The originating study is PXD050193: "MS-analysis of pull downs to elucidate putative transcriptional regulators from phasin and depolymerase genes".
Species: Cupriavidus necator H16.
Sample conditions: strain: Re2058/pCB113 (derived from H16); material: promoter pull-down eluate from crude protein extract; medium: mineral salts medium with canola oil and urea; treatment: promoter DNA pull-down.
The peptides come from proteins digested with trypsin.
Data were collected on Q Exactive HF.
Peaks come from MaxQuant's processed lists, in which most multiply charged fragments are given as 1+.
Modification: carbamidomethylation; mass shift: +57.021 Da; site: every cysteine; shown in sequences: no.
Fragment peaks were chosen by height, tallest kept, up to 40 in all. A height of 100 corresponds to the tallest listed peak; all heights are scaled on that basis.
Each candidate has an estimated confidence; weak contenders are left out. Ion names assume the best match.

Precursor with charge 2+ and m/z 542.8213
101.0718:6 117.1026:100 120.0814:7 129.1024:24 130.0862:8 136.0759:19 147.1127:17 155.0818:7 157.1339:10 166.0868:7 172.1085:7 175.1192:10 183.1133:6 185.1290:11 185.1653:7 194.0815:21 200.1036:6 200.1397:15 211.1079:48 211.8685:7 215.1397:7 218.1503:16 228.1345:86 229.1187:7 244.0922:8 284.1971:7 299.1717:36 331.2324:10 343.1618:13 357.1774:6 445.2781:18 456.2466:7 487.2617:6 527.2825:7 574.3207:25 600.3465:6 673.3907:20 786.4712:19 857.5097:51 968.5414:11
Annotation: 101.0718: imm. Q, 129.1024: y1-H2O, 130.0862: y1-NH3, 147.1127: y1, 157.1339: int(AL-CO), 172.1085: int(QA-CO), 185.1290: int(AL), 200.1036: int(QA), 200.1397: a2, 211.1079: b2-NH3, 218.1503: y2, 228.1345: b2, 229.1187: int(VE), 244.0922: int(EN), 284.1971: int(ALV), 299.1717: b3, 331.2324: y3, 343.1618: int(VEN), 357.1774: int(ENL), 445.2781: y4, 456.2466: int(LVEN), 574.3207: y5, 673.3907: y6, 786.4712: y7, 857.5097: y8, 968.5414: y9-NH3
Sequence: VQALVENLAK 0.99
Elemental formula: C48H85N13O15; Calculated monoisotopic mass: 1083.6288 Da; Matched intensity: 69%; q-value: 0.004; Protein's organism: Cupriavidus necator; Stretches of unproven order: V1-Q2